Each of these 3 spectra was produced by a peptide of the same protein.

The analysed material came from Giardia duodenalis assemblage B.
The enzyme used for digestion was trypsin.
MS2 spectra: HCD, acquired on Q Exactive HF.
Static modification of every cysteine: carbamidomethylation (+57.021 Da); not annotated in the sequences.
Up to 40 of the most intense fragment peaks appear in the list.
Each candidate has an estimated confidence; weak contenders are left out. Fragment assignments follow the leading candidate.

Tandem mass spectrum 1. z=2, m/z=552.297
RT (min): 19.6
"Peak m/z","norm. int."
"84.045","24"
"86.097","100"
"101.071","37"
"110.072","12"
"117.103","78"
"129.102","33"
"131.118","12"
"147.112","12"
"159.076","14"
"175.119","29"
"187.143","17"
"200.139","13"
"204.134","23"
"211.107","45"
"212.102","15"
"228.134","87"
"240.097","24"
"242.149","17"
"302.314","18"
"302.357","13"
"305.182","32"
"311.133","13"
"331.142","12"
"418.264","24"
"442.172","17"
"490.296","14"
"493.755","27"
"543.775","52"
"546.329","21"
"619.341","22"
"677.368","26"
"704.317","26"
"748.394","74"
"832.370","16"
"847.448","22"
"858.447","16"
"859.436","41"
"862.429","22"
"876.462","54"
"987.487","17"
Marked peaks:
  147.112 y1 +K
  204.134 y2 +G
  305.182 y3 +T
  418.264 y4 +L
  546.329 y5 +Q
  677.368 y6 +M
  748.394 y7 +A
  876.462 y8 +Q
  228.134 b2 +VQ
  129.102 y1-H2O
  858.447 y8-H2O
  859.436 y8-NH3
  987.487 y9-NH3
  493.755 y9-H2O^2
  211.107 b2-NH3
  200.139 a2
  543.775 p-NH3^2
  159.076 int(TG)
  242.149 int(QL)
  331.142 int(QAM)
  84.045 immonium Q-NH3
  86.097 immonium L/I
  101.071 immonium Q
Putative IDs:
1. VQQAMQLTGK (prob. 0.99)

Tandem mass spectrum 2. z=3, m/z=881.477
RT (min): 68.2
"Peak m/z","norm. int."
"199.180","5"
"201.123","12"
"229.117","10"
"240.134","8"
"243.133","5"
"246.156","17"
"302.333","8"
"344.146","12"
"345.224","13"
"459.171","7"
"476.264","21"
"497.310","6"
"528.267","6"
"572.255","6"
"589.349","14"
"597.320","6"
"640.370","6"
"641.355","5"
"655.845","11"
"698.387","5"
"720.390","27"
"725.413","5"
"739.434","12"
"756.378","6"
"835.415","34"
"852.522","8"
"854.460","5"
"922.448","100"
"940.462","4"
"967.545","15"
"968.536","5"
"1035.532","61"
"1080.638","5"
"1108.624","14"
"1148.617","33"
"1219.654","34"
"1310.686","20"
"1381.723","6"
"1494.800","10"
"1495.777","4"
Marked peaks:
  246.156 y2 +AR
  345.224 y3 +V
  476.264 y4 +M
  589.349 y5 +L
  720.390 y6 +M
  835.415 y7 +D
  922.448 y8 +S
  1035.532 y9 +L
  1148.617 y10 +L
  1219.654 y11 +A
  243.133 b2 +IE
  640.370 b6
  739.434 b7 +V
  852.522 b8 +L
  967.545 b9 +D
  1080.638 b10 +I
  1310.686 b12 +DD
  655.845 b12^2
  1494.800 b14 +IA
  201.123 int(LS)
  229.117 int(LD)
  344.146 int(DID)
  459.171 int(DIDD)
  597.320 int(PTAVLD)
Putative IDs:
1. IEKPTAVLDIDDIALLSDMLMVAR (prob. 0.99)

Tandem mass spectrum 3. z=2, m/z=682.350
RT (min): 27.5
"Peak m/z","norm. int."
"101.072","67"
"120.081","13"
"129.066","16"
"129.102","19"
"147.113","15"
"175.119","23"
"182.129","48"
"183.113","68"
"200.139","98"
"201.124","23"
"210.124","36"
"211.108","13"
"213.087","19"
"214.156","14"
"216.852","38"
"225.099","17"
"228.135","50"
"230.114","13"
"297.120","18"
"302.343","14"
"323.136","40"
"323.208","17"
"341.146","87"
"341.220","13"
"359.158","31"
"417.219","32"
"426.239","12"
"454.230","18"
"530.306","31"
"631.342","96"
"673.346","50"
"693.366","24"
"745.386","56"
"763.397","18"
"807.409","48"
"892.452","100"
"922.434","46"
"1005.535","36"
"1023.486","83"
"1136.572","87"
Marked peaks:
  175.119 y1 +R
  417.219 y3 +NQ
  530.306 y4 +I
  693.366 y5 +Y
  807.409 y6 +N
  922.434 y7 +D
  1023.486 y8 +T
  1136.572 y9 +L
  228.135 b2 +QV
  341.220 b3 +L
  210.124 b2-H2O
  211.108 b2-NH3
  323.208 b3-H2O
  101.072 a1
  200.139 a2
  673.346 p-H2O^2
Putative IDs:
1. QVLTDNYINQR (prob. 0.99)

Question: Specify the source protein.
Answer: Pyruvate kinase (QR46_0195, A0A132P076).

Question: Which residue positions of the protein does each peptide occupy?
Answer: VQQAMQLTGK (88-97), IEKPTAVLDIDDIALLSDMLMVAR (266-289), QVLTDNYINQR (389-399).

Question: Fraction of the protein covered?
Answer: They cover 8% of the protein, 45 of its 555 residues.